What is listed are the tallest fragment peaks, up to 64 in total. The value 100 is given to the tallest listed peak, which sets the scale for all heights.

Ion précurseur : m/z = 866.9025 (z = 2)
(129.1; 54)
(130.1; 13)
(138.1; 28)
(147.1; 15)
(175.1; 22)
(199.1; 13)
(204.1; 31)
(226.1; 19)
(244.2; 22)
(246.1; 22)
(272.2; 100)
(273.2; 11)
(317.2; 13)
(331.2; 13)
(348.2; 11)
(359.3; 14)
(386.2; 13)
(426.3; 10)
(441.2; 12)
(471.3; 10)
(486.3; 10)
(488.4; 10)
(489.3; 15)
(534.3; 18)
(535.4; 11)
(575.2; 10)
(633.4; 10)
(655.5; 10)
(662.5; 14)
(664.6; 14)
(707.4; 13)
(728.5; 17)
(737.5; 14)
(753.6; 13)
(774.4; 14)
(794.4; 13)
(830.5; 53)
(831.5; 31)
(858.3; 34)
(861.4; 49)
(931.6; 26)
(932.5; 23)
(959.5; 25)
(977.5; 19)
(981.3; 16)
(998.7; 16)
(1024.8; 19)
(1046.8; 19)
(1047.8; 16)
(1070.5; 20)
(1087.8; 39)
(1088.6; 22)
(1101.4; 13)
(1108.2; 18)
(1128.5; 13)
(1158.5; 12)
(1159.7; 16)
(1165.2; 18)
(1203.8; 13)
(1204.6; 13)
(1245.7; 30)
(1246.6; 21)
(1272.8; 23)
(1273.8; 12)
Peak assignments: y1 +K (147.1), y3 +SN (348.2), y4 +W (534.3), y6 +GA (662.5), y8 +PA (830.5), y9 +E (959.5), y10 +Q (1087.8), y11 +A (1158.5), y12 +S (1245.7), b3 +AAC (246.1), b4 +L (359.3), b5 +E (488.4), b6 +S (575.2), b8 +AQ (774.4), b12 (1128.5), y1-H2O (129.1), y2-NH3 (244.2), y10-NH3 (1070.5), a4 or y3-NH3 (331.2), b5-NH3 or y9-H2O 2+ (471.3), prec-H2O 2+ (858.3), y8 13C (831.5), y10 13C (1088.6), y12 13C (1246.6)
Sequences that fit:
  AACLESAQEPAGAWSNK - 0.99
Chemical formula: C73H113N21O26S
Neutral mass: 1731.790 Da
Residues the ladder does not order: A1-C3, P10-A11, S15-N16

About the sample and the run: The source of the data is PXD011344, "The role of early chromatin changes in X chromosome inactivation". Sample organism: Mus musculus. Sample details: strain: TX1072 female embryonic stem cell line or derived clone; material: embryonic stem cell nuclear extract; extract: anti-FLAG immunoprecipitation, on-bead digest. Protease used: trypsin. These are HCD spectra acquired on Orbitrap Fusion. Low-resolution MS/MS; allow 0.5 m/z on fragment masses.